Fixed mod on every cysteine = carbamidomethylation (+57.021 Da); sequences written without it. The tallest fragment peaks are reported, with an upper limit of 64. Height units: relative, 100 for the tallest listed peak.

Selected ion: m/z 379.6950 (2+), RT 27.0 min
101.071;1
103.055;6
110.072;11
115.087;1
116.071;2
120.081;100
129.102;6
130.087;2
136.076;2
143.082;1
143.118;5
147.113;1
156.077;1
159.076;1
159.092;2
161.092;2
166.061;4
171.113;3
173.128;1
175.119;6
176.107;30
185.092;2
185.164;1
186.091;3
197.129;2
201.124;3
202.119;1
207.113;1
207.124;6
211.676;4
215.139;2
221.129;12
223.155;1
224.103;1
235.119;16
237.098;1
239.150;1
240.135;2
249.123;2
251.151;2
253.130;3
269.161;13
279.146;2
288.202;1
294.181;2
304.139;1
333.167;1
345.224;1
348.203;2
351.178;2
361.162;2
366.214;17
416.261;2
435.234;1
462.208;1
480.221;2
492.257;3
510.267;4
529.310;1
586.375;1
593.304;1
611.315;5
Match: FTGSPHL
Probability: 90%
Elemental formula: C35H51N9O10; Precursor error: -0.6 ppm; Cleavages seen: 4 of 6; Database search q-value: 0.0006; Order not fixed by the main ion series: G3-S4, H6-L7
Annotated peaks: 269.161 y2, 366.214 y3, 510.267 y5, 611.315 y6, 249.123 b2, 251.151 y2-H2O, 348.203 y3-H2O, 435.234 y4-H2O, 492.257 y5-H2O, 593.304 y6-H2O, 221.129 a2, 159.076 internal TG, 185.092 internal SP, 207.124 internal PH-CO, 235.119 internal PH, 110.072 immonium H, 120.081 immonium F

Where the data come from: The sample comes from Macrostomum lignano. Experimental condition: strain: DV1. Enzymatic digestion was performed using trypsin. The measurements used Q Exactive as the mass spectrometer and HCD for fragmentation.